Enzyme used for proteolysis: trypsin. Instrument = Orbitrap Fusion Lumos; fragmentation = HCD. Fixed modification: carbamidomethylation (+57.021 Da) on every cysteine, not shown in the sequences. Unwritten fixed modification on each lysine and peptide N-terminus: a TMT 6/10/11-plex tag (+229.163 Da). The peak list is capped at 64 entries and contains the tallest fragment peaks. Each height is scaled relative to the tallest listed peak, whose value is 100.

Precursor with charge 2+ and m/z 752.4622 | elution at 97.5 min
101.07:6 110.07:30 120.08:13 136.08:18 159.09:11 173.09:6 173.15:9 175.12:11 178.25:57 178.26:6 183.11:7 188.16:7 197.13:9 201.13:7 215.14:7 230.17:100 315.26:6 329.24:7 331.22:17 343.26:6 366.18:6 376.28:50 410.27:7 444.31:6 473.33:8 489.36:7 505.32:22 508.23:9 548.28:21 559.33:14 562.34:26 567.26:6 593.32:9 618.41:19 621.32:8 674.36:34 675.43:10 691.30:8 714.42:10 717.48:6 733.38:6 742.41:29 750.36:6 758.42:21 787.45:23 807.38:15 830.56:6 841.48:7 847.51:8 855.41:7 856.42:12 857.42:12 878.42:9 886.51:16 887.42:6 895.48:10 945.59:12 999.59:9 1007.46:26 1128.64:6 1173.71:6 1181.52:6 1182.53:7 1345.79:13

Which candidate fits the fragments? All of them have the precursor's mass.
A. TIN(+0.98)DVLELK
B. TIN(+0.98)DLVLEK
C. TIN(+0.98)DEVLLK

Answer B: TIN(+0.98)DLVLEK. Match counts for b and y ions: 12 for A, 14 for B and 10 for C.

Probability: 0.99
What each peak is: 230.17 tag ion, 376.28 y(1), 674.36 b(4), 787.45 b(5), 505.32 y(2), 618.41 y(3), 331.22 b(1), 886.51 b(6), 559.33 b(3), 945.59 y(6), 999.59 b(7), 1128.64 b(8), 444.31 b(2), 717.48 y(4), 830.56 y(5)